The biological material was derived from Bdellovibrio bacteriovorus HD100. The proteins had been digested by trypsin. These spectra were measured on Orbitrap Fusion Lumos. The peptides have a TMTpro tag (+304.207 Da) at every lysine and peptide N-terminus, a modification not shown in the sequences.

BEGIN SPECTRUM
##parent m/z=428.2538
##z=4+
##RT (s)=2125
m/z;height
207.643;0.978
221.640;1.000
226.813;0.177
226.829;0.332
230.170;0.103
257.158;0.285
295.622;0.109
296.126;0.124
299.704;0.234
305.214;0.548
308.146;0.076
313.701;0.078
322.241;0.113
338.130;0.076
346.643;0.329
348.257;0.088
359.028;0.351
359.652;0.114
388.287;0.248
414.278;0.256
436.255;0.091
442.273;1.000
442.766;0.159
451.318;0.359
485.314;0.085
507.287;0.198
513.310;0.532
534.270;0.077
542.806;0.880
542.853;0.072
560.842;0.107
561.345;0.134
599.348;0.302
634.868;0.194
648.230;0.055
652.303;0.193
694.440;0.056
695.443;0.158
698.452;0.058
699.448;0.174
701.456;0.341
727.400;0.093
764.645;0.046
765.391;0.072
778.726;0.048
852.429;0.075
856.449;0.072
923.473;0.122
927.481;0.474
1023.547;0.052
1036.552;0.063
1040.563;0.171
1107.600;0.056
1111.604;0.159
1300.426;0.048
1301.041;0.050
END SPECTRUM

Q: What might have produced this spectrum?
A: HAIAEYNRK (prob. 99%)

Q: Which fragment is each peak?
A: b1^2 at 221.640; b1 at 442.273; y6^2 at 542.806; cleaved tag at 305.214; b2 at 513.310; y1 at 451.318; y7^2 at 599.348; b2^2 at 257.158; a1 at 414.278; y5^2 at 507.287; y8^2 at 634.868; y4^2 at 442.766; a2 at 485.314; b3^2 at 313.701

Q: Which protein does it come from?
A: Uncharacterized protein (Bd3262, Q6MIA4), residues 304 to 312.

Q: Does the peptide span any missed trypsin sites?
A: 1 missed, following R8.

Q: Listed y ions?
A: y1, y4, y5, y6, y7 and y8.